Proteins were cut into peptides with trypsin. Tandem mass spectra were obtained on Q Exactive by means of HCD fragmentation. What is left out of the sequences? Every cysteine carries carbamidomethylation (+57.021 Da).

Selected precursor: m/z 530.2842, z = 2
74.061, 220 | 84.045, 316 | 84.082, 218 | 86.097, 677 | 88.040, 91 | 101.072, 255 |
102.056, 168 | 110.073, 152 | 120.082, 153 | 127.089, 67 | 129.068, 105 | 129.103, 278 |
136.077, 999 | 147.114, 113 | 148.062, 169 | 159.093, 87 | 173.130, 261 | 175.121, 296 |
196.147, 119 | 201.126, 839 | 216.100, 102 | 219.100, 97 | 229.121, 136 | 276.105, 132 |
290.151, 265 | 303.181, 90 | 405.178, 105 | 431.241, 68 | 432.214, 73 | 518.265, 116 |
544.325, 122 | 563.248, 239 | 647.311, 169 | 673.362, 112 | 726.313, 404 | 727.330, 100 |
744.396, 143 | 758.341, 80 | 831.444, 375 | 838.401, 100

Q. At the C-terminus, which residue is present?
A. The residue is arginine (R).

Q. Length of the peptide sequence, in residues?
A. Number of residues: 9.

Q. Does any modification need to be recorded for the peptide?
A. No, there is none to report.

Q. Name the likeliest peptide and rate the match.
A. DISAEIQQR (near certain, 99%)

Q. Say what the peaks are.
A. 201.126 (a2+), 86.097 (Imm-L/I), 831.444 (y7+), 84.045 (Imm-E-H2O), 175.121 (y1+), 101.072 (Imm-Q), 102.056 (Imm-E), 744.396 (y6+), 229.121 (b2+), 544.325 (y4+), 673.362 (y5+), 88.040 (a1+), 303.181 (y2+), 431.241 (y3+)

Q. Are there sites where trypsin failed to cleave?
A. The peptide contains none.

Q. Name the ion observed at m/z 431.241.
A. Identity of m/z 431.241: y3+ - the last 3 residues (QQR), charge 1+.

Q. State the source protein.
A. Protein PML (PML, P29590), residues 228 to 236.